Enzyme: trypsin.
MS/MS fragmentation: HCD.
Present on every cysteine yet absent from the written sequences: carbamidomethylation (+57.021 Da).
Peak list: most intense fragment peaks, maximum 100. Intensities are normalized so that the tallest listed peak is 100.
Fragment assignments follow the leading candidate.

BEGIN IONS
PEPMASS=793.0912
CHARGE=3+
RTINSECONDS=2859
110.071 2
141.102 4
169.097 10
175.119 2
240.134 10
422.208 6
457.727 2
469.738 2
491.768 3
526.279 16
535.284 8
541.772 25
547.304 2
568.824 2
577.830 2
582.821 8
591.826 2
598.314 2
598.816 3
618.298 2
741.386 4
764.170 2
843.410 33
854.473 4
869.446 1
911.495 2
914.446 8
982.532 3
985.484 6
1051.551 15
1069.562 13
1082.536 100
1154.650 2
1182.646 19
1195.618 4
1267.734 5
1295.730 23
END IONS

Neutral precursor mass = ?
Computed: 2376.252 Da. Method: (m/z − 1.00728) × 3.

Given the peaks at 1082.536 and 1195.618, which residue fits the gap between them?
The gap amounts to 113.082; the matching residue is leucine or isoleucine (L/I) at residue mass 113.084.

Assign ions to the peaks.
- y1 +R, 175.119
- y4 +EQW, 618.298
- y6 +PQ, 843.410
- y6²⁺, 422.208
- y7 +A, 914.446
- y7²⁺, 457.727
- y8 +A, 985.484
- y9 +P, 1082.536
- y9²⁺, 541.772
- y10 +L, 1195.618
- y10²⁺, 598.314
- b6, 741.386
- b7 +L, 854.473
- b8 +G, 911.495
- b9 +A, 982.532
- b9²⁺, 491.768
- b10 +S, 1069.562
- b10²⁺, 535.284
- b11 +L, 1182.646
- b11²⁺, 591.826
- b12 +L, 1295.730
- b10-H2O, 1051.551
- b10-H2O²⁺, 526.279
- b11-H2O²⁺, 582.821
- a11, 1154.650
- a12, 1267.734
- int PA-CO, 141.102
- int PA, 169.097
- int PAA, 240.134

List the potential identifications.
- LIRDQDLGASLLPAAPQEQWR: 99%

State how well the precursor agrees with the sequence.
Calculation gives m/z 793.0923, hence an error of -1.4 ppm.